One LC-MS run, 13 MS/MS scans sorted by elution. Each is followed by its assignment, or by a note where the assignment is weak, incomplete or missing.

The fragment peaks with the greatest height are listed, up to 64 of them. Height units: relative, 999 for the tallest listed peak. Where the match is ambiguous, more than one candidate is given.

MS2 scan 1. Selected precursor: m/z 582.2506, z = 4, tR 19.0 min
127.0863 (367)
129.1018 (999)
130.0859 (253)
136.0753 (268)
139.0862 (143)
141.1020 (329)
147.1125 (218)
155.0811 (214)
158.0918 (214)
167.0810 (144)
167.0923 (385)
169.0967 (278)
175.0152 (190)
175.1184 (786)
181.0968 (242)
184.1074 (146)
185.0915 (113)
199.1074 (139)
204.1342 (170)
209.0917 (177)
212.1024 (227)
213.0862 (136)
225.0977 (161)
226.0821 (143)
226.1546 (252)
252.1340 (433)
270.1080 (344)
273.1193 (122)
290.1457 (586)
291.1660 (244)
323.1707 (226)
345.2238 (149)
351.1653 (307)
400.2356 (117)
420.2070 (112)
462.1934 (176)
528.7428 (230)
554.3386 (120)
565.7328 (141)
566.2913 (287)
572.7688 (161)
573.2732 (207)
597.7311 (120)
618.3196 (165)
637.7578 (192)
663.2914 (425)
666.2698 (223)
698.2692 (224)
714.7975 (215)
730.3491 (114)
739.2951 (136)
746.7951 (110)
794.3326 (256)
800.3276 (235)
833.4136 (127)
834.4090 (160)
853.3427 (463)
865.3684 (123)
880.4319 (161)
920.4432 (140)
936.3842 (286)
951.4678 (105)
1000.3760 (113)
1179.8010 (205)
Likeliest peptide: APKPDGPGGGPGGSH[+57.0215]M[+15.9949]GGNYGDDR
How sure: 0.40
Lower-ranked matches: n/a
Interpreted peaks:
y1 +R	175.1184
y2 +D	290.1457
y4 +GD	462.1934
y6 +NY	739.2951
y8 +GG	853.3427
y9 +M[+15.9949]	1000.3760
y10^2 +H[+57.0215]	597.7311
y13^2 +GGS	698.2692
y14^2 +P	746.7951
b2 +AP	169.0967
b6	566.2913
b10	834.4090
y1-NH3	158.0918
y2-NH3	273.1193
y9-CH4SO	936.3842
y10-CH4SO^2	565.7328
y13-CH4SO^2	666.2698
y14-CH4SO^2	714.7975
b7-H2O^2	323.1707
a2	141.1020
internal-GPG	212.1024
internal-PDG	270.1080
immonium Y	136.0753

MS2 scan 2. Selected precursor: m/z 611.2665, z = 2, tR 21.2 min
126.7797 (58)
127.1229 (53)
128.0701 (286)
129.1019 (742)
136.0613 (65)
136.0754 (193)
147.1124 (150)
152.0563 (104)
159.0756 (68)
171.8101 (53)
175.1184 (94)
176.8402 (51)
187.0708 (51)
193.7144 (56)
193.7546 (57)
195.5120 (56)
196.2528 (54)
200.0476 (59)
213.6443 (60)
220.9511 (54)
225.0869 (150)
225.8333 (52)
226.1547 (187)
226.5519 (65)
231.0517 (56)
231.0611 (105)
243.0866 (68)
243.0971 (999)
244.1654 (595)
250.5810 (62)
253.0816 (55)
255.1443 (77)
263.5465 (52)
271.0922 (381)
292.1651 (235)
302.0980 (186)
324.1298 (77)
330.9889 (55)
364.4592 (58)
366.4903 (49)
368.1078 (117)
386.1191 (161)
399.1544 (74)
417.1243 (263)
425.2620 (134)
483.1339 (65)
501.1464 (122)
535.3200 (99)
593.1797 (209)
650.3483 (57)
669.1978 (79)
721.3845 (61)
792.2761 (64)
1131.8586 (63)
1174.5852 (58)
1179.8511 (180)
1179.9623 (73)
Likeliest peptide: [+26.0157]-DEDDADYKPK
How sure: 0.65
Lower-ranked matches: n/a
Interpreted peaks:
y1 +K	147.1124
y2 +P	244.1654
y4 +YK	535.3200
y5 +D	650.3483
y6 +A	721.3845
b2 +[+26.0157]-DE	271.0922
b3 +D	386.1191
b4 +D	501.1464
y1-H2O	129.1019
y2-H2O	226.1547
b2-H2O	253.0816
b3-H2O	368.1078
b4-H2O	483.1339
b6-H2O	669.1978
a2	243.0971
internal-DA-CO	159.0756
internal-DA	187.0708
internal-DD	231.0611
internal-YK	292.1651
internal-DDA	302.0980
internal-DDAD	417.1243
immonium Y	136.0754

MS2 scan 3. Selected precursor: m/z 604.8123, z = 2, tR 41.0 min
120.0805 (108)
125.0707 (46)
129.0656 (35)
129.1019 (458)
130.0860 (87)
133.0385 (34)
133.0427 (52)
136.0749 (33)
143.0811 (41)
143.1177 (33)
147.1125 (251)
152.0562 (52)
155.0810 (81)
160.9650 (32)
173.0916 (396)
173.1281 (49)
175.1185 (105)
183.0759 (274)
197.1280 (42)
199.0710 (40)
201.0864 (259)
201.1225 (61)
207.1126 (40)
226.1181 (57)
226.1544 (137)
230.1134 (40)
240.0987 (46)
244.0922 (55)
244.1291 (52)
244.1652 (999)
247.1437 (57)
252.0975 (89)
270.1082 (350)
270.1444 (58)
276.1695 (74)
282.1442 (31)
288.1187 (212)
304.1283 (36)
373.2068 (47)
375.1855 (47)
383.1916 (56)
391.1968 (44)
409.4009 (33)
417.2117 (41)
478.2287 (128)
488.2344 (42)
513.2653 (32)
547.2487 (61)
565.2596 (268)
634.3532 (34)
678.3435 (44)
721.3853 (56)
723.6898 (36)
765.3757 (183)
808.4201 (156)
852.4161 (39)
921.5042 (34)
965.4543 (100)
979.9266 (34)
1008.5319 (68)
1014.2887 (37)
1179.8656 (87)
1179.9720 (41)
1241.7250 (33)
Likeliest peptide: [+26.0157]-SSSISSFKDPK
How sure: 0.90
Lower-ranked matches: n/a
Modifications: an acetaldehyde adduct on the N-terminus
Precursor error: +1.3 ppm
Cleavages seen: 7 of 10
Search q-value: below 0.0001
Interpreted peaks:
y1 +K	147.1125
y2 +P	244.1652
y5 +FKD	634.3532
y6 +S	721.3853
y7 +S	808.4201
y8 +I	921.5042
y9 +S	1008.5319
b2 +[+26.0157]-SS	201.0864
b3 +S	288.1187
b5 +IS	488.2344
b9	965.4543
y1-H2O	129.1019
y1-NH3	130.0860
y2-H2O	226.1544
b2-H2O	183.0759
b3-H2O	270.1082
b4-H2O	383.1916
a2	173.0916
internal-SI-CO	173.1281
internal-SI	201.1225
internal-KD	244.1291
internal-FK	276.1695
internal-SSIS	375.1855
internal-FKD	391.1968
internal-SFKD	478.2287
immonium F	120.0805

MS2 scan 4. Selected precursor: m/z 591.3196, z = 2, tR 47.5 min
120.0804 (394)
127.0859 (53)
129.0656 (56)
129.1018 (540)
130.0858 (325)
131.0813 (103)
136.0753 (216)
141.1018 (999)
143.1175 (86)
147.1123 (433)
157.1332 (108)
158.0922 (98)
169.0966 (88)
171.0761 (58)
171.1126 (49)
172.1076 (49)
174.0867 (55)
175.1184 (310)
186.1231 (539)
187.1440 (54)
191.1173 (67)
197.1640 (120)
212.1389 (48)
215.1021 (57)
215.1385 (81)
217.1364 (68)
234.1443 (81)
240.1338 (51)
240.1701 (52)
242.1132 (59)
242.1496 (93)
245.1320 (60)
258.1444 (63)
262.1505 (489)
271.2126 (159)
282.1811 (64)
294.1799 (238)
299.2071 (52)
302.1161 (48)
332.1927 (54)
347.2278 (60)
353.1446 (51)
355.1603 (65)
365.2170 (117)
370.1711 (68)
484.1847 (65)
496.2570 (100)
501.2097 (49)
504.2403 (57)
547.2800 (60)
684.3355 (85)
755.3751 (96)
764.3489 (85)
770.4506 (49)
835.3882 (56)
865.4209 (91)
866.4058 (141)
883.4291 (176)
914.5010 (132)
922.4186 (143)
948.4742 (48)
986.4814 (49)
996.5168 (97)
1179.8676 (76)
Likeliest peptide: [+57.0215]-KIQASTMAFK
How sure: 0.80
Lower-ranked matches: K[+57.0215]IQASTMAFK - 0.05
Interpreted peaks for the leading candidate:
y1 +K	147.1123
y2 +F	294.1799
y3 +A	365.2170
y4 +M	496.2570
y6 +ST	684.3355
y7 +A	755.3751
y8 +Q	883.4291
y9 +I	996.5168
b1 +[+57.0215]-K	186.1231
b2 +I	299.2071
y1-H2O	129.1018
y1-NH3	130.0858
y8-H2O	865.4209
y8-NH3	866.4058
b2-NH3	282.1811
a2	271.2126
immonium F	120.0804

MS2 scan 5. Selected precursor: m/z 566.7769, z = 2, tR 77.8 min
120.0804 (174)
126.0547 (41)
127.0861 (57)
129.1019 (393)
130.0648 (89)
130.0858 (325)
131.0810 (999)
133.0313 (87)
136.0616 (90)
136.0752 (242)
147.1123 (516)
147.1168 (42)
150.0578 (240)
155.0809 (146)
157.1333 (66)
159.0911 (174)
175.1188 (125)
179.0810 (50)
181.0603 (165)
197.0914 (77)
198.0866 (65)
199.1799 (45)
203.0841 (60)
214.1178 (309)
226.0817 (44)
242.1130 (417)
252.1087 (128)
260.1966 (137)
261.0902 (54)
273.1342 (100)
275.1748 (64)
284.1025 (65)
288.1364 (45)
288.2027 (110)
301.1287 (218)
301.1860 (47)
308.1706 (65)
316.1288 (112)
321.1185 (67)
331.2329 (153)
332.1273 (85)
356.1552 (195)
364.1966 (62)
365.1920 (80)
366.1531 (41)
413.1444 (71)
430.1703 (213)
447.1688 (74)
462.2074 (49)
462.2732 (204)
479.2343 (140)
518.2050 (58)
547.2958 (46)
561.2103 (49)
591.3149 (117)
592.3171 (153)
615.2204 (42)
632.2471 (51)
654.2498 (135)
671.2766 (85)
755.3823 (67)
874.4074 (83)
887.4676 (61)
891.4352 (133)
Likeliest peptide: [+26.0157]-SQNWEMAIK
How sure: 0.85
Lower-ranked matches: n/a
Modifications: an acetaldehyde adduct on the N-terminus
Precursor error: +0.9 ppm
Cleavages seen: 7 of 8
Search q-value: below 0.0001
Interpreted peaks:
y1 +K	147.1123
y2 +I	260.1966
y3 +A	331.2329
y4 +M	462.2732
y5 +E	591.3149
y7 +NW	891.4352
b2 +[+26.0157]-SQ	242.1130
b3 +N	356.1552
b5 +WE	671.2766
y1-H2O	129.1019
y1-NH3	130.0858
y7-NH3	874.4074
b5-NH3	654.2498
a2	214.1178
internal-EMA	332.1273
internal-NWE	430.1703
internal-WEM	447.1688
internal-WEMA	518.2050
internal-NWEM	561.2103
immonium W	159.0911

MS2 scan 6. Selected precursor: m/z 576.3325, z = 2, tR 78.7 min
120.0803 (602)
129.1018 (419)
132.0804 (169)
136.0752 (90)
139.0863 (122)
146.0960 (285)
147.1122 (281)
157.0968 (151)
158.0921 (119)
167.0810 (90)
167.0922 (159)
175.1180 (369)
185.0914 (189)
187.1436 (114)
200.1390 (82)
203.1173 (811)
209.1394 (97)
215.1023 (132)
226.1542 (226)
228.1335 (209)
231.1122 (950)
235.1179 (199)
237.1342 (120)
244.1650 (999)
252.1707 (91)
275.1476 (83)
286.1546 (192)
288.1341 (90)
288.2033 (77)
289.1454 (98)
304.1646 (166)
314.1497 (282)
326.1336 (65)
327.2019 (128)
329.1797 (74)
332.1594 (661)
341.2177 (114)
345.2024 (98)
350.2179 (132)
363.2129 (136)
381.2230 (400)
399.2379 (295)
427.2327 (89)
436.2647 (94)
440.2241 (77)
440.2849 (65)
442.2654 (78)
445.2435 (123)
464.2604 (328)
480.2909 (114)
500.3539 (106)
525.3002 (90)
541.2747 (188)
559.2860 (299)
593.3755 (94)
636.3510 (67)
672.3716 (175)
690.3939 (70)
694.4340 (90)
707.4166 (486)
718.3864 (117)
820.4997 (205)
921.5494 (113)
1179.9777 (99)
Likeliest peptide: [+26.0157]-FGTINIVHPK
How sure: 0.90
Lower-ranked matches: n/a
Modifications: an acetaldehyde adduct on the N-terminus
Precursor error: +0.5 ppm
Cleavages seen: 8 of 9
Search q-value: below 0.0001
Interpreted peaks:
y1 +K	147.1122
y2 +P	244.1650
y3 +H	381.2230
y4 +V	480.2909
y5 +I	593.3755
y6 +N	707.4166
y7 +I	820.4997
y8 +T	921.5494
b2 +[+26.0157]-FG	231.1122
b3 +T	332.1594
b4 +I	445.2435
b5 +N	559.2860
b6 +I	672.3716
y1-H2O	129.1018
y2-H2O	226.1542
y3-H2O	363.2129
y6-NH3	690.3939
b3-H2O	314.1497
b4-H2O	427.2327
b5-H2O	541.2747
a1	146.0960
a2	203.1173
a3	304.1646
internal-IN-CO	200.1390
internal-VH-CO	209.1394
internal-IN	228.1335
internal-HP	235.1179
internal-VH	237.1342
internal-NIV	327.2019
internal-TIN	329.1797
internal-INI	341.2177
internal-IVH	350.2179
internal-INIV	440.2849
internal-TINI	442.2654
internal-NIVH	464.2604
immonium F	120.0803

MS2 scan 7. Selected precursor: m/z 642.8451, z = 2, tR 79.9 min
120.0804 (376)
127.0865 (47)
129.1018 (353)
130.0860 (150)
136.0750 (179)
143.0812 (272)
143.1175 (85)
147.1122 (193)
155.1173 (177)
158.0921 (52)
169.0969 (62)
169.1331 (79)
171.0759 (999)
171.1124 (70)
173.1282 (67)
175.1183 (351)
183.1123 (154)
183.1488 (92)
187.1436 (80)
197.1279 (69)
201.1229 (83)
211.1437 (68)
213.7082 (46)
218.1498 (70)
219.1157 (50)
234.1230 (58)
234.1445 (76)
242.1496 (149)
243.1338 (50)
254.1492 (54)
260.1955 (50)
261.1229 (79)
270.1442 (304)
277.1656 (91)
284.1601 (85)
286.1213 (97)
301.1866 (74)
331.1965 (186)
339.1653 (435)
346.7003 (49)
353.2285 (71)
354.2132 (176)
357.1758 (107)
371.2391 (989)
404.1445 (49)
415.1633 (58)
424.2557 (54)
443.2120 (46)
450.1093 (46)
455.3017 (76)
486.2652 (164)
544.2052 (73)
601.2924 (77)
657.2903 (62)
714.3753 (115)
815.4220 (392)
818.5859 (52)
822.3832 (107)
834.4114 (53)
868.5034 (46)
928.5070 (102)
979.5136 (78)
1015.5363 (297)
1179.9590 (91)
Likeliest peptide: [+26.0157]-SGVSITIDDPVR
How sure: 0.85
Lower-ranked matches: n/a
Modifications: an acetaldehyde adduct on the N-terminus
Precursor error: +2.7 ppm
Cleavages seen: 9 of 11
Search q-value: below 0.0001
Interpreted peaks:
y1 +R	175.1183
y3 +PV	371.2391
y4 +D	486.2652
y5 +D	601.2924
y6 +I	714.3753
y7 +T	815.4220
y8 +I	928.5070
y9 +S	1015.5363
b2 +[+26.0157]-SG	171.0759
b3 +V	270.1442
b4 +S	357.1758
y1-NH3	158.0921
y3-H2O	353.2285
y3-NH3	354.2132
b4-H2O	339.1653
a2	143.0812
a3	242.1496
internal-PV-CO	169.1331
internal-SI-CO	173.1282
internal-SI-H2O	183.1123
internal-PV	197.1279
internal-SI	201.1229

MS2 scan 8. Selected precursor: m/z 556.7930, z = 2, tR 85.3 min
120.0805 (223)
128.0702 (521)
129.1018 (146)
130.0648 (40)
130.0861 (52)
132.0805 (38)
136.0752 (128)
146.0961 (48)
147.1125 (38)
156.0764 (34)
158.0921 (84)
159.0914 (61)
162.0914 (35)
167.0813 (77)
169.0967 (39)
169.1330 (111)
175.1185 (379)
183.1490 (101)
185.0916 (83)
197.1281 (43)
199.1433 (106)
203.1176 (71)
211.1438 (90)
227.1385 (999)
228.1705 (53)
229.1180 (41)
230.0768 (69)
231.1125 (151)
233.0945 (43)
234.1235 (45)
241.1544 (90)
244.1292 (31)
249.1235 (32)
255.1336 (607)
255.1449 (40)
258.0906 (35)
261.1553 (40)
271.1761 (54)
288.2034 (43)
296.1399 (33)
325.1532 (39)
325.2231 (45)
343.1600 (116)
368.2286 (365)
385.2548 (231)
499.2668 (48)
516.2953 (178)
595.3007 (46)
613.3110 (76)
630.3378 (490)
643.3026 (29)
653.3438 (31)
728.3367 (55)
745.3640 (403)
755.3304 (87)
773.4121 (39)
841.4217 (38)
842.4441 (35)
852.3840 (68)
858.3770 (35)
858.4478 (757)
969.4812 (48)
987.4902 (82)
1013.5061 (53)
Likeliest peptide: [+26.0157]-VELDNMPLR
How sure: 0.85
Lower-ranked matches: n/a
Modifications: an acetaldehyde adduct on the N-terminus
Precursor error: +1.7 ppm
Cleavages seen: 8 of 8
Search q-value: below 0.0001
Interpreted peaks:
y1 +R	175.1185
y2 +L	288.2034
y3 +P	385.2548
y4 +M	516.2953
y5 +N	630.3378
y6 +D	745.3640
y7 +L	858.4478
y8 +E	987.4902
b2 +[+26.0157]-VE	255.1336
y1-NH3	158.0921
y2-NH3	271.1761
y3-NH3	368.2286
y4-NH3	499.2668
y5-NH3	613.3110
y7-NH3	841.4217
y8-H2O	969.4812
a2	227.1385
internal-PL-CO	183.1490
internal-PL	211.1438
internal-LD	229.1180
internal-DN	230.0768
internal-LDN	343.1600

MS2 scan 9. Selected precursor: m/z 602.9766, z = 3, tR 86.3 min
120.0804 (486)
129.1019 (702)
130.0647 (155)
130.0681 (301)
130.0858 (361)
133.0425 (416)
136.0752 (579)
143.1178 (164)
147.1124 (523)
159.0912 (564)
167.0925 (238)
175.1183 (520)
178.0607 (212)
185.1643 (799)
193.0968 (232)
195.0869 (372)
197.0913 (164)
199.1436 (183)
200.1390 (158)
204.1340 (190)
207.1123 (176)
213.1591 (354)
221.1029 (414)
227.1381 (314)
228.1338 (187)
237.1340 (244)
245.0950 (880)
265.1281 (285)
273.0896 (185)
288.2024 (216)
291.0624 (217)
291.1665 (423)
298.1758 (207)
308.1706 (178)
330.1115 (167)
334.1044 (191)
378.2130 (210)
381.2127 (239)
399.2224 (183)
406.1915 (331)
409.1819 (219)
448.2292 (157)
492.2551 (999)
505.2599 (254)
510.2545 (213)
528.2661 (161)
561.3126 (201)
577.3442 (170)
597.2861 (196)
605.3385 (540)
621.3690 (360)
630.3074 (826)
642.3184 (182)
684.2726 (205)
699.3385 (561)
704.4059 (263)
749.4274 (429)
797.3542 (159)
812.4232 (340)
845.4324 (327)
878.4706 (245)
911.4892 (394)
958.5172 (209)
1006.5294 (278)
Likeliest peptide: [+26.0157]-VTATEC[+57.0215]IQEQSFVIR
How sure: 0.85
Lower-ranked matches: n/a
Modifications: an acetaldehyde adduct on the N-terminus and carbamidomethylation on C6
Precursor error: +5.4 ppm
Cleavages seen: 10 of 14
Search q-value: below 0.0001
Interpreted peaks:
y1 +R	175.1183
y2 +I	288.2024
y5 +SFV	621.3690
y6 +Q	749.4274
y7 +E	878.4706
y8 +Q	1006.5294
b2 +[+26.0157]-VT	227.1381
b3 +A	298.1758
b4 +T	399.2224
b5 +E	528.2661
b4-H2O	381.2127
b5-H2O	510.2545
a2	199.1436
immonium F	120.0804
immonium C(cam)	133.0425

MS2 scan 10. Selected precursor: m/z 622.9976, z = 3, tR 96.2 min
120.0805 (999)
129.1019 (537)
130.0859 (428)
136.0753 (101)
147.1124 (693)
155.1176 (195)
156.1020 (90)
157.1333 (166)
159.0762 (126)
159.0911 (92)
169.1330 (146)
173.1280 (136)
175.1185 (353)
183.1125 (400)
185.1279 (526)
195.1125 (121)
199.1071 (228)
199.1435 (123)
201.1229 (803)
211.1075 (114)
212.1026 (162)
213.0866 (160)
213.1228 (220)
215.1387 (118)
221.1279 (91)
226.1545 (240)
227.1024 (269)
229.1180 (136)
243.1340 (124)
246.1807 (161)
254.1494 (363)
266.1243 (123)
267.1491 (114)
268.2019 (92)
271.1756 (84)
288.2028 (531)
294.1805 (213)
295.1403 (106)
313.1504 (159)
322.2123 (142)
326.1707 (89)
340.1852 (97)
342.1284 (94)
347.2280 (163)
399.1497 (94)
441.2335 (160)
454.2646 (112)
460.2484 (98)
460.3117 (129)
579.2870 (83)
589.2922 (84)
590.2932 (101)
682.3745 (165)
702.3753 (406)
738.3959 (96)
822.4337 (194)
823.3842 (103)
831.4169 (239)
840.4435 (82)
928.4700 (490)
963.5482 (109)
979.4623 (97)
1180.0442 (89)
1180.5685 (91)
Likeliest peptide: [+26.0157]-LKGEIDASVPELEGDLR
How sure: 0.85
Lower-ranked matches: n/a
Modifications: an acetaldehyde adduct on the N-terminus
Precursor error: -1.3 ppm
Cleavages seen: 11 of 16
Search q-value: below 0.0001
Interpreted peaks:
y1 +R	175.1185
y2 +L	288.2028
y4 +GD	460.2484
y5 +E	589.2922
y6 +L	702.3753
y7 +E	831.4169
y8 +P	928.4700
b2 +[+26.0157]-LK	268.2019
b4 +GE	454.2646
b6 +ID	682.3745
b8 +AS	840.4435
y2-NH3	271.1756
b8-H2O	822.4337
internal-VPE	326.1707
internal-PEL	340.1852

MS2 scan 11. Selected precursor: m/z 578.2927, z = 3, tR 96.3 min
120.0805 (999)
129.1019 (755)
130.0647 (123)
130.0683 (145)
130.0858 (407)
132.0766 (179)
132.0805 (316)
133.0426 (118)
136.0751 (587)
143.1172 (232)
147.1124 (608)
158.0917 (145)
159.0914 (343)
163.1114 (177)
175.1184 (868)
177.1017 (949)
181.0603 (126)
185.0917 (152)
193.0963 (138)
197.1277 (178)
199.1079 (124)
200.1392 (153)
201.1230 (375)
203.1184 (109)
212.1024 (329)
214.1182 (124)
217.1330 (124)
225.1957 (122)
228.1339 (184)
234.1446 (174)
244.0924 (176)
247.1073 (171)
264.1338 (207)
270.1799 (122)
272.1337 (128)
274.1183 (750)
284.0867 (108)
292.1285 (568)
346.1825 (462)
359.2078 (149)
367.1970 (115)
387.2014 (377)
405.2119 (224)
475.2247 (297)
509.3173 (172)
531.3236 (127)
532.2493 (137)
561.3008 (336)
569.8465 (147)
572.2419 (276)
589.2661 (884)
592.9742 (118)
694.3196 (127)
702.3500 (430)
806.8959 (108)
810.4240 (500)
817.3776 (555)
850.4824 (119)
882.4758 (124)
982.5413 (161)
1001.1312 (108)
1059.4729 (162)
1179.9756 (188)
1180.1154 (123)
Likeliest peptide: [+57.0215]-FSLVGIGGQDLNEGNR
How sure: 0.70
Lower-ranked matches: n/a
Interpreted peaks:
y1 +R	175.1184
y3 +GN	346.1825
y4 +E	475.2247
y5 +N	589.2661
y6 +L	702.3500
y7 +D	817.3776
y10 +GGQ	1059.4729
b2 +[+57.0215]-FS	292.1285
b3 +L	405.2119
b5 +VG	561.3008
y1-NH3	158.0917
y2-NH3	272.1337
y5-NH3	572.2419
b2-H2O	274.1183
b3-H2O	387.2014
a1	177.1017
a2	264.1338
internal-LN-CO	200.1392
internal-SL	201.1230
internal-LN	228.1339
internal-QD	244.0924
internal-LVG	270.1799
immonium F	120.0805

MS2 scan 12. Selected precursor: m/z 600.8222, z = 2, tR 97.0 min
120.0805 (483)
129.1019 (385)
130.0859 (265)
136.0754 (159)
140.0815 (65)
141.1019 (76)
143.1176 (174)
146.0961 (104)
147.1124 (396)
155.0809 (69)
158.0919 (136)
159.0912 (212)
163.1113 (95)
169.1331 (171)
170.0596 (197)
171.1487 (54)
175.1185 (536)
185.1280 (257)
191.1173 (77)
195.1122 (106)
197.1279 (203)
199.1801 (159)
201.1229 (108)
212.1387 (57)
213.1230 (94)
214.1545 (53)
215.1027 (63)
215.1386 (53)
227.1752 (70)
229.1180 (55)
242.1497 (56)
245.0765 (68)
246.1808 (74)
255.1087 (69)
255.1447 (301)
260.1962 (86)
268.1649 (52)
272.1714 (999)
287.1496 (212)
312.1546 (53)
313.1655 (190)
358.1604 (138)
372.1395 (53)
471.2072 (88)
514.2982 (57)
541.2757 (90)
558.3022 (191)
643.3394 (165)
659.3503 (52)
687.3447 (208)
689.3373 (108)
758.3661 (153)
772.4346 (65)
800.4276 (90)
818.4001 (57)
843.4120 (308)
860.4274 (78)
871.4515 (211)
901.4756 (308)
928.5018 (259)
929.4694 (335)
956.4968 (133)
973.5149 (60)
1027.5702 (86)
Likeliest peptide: [+26.0157]-FRIDELEPR
How sure: 0.85
Lower-ranked matches: n/a
Modifications: an acetaldehyde adduct on the N-terminus
Precursor error: -0.0 ppm
Cleavages seen: 7 of 8
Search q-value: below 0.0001
Interpreted peaks:
y1 +R	175.1185
y2 +P	272.1714
y4 +LE	514.2982
y5 +E	643.3394
y6 +D	758.3661
y7 +I	871.4515
b4	558.3022
b5 +E	687.3447
b6 +L	800.4276
b7 +E	929.4694
y1-NH3	158.0919
y2-NH3	255.1447
b2-NH3	313.1655
b4-NH3	541.2757
a1	146.0961
a5	659.3503
a6	772.4346
a7	901.4756
internal-ID-CO	201.1229
internal-ID	229.1180
internal-DE	245.0765
internal-IDE	358.1604
immonium F	120.0805

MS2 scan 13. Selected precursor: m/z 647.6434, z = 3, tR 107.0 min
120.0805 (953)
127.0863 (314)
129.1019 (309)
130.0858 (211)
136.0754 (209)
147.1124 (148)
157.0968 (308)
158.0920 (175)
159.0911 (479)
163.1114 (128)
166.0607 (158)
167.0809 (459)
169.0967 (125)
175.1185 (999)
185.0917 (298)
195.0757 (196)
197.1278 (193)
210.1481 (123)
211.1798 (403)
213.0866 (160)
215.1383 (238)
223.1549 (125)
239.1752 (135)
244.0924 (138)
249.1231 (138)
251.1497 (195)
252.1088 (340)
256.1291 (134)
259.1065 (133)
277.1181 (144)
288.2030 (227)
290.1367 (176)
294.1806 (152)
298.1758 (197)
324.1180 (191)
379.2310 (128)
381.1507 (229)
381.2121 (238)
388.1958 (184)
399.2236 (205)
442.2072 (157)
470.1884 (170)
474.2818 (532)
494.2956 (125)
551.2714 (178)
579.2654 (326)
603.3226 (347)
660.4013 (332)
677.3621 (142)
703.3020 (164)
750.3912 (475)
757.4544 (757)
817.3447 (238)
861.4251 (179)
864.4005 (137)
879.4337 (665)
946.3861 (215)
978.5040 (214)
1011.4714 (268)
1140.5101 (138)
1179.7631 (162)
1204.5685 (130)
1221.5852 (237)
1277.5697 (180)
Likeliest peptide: [+26.0157]-QGEEIHNEVEFEWLR
How sure: 0.65
Lower-ranked matches: n/a
Interpreted peaks:
y1 +R	175.1185
y2 +L	288.2030
y3 +W	474.2818
y4 +E	603.3226
y5 +F	750.3912
y6 +E	879.4337
y7 +V	978.5040
y9 +NE	1221.5852
b4	470.1884
y1-NH3	158.0920
y6-H2O	861.4251
y9-NH3	1204.5685
b2-NH3	195.0757
b3-NH3	324.1180
b6-NH3	703.3020
b7-NH3	817.3447
b8-NH3	946.3861
a1	127.0863
internal-IH-CO	223.1549
internal-NE	244.0924
internal-EF-CO	249.1231
internal-IH	251.1497
internal-HN	252.1088
internal-EF-H2O	259.1065
internal-EF	277.1181
internal-HNE	381.1507
immonium F	120.0805
immonium W	159.0911

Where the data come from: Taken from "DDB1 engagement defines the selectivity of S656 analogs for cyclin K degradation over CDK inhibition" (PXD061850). The biological material was derived from Homo sapiens. Conditions of this sample: strain: OCI-AML5; material: cells. The proteins were cleaved with trypsin. Instrument used: Q Exactive HF. Fragmentation used: HCD.